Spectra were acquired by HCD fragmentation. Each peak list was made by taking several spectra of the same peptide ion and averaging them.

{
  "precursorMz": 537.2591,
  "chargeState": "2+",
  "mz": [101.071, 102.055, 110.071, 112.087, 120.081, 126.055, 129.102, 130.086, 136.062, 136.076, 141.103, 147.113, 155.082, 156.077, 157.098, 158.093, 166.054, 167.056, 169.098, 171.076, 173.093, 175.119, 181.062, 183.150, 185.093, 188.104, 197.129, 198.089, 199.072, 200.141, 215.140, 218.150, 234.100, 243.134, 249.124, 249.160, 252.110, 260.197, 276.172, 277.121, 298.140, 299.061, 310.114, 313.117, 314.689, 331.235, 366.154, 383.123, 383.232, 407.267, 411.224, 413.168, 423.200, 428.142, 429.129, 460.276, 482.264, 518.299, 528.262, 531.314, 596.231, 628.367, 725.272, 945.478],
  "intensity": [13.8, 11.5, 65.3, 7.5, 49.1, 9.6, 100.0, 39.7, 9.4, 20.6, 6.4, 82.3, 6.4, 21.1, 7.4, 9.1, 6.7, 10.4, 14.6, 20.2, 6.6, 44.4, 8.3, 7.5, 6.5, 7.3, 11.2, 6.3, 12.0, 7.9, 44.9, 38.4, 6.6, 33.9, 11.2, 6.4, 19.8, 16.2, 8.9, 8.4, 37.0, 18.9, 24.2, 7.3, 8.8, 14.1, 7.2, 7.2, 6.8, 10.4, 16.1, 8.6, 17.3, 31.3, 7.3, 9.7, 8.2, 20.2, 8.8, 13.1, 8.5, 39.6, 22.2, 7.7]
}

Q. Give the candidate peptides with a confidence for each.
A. QSDDPAEIAK, 0.99

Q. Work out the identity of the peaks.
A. a1+ (101.071); imm E (102.055); y1-H2O+ (129.102); y1-NH3+ (130.086); y1+ (147.113); a2+ (188.104); b2-H2O+ (198.089); b2-NH3+ (199.072); y2-H2O+ (200.141); y2+ (218.150); int. PAE (298.140); b3-H2O+ (313.117); y6++ (314.689); y3+ (331.235); int. PAEI (411.224); int. DPAE (413.168); b4-H2O+ (428.142); b4-NH3+ (429.129); y4+ (460.276); int. PAEIA (482.264); y5+ (531.314); b6-H2O+ (596.231); y6+ (628.367); b7-H2O+ (725.272)